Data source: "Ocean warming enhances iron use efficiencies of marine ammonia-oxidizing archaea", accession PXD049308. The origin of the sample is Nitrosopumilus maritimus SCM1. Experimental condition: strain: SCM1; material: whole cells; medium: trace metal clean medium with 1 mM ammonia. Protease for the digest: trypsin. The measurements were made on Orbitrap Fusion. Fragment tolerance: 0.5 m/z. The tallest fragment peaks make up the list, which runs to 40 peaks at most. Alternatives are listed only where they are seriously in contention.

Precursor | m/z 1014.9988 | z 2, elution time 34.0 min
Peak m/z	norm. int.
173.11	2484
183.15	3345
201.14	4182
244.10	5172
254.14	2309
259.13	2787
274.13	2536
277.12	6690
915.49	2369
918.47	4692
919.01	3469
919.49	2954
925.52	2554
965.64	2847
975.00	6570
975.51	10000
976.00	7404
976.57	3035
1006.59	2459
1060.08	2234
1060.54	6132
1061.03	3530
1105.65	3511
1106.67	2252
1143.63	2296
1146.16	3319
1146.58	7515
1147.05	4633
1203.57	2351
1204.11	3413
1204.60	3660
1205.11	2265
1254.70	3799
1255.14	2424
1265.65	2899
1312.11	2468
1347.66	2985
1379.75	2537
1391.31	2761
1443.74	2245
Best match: VTITFDADLQHDSNDLPK, 90%
Modifications: none
Molecular formula: C88H137N23O32
Calculated monoisotopic mass: 2027.9800 Da
Precursor mass error: +1.5 ppm
Intensity explained: 16%
Bond coverage: 5 of 17
Organism: Nitrosopumilus maritimus
Peak assignments: 244.10 y_2, 925.52 y_8, 965.64 y_17²⁺, 201.14 b_2, 1443.74 b_13, 183.15 b_2-H2O, 173.11 a_2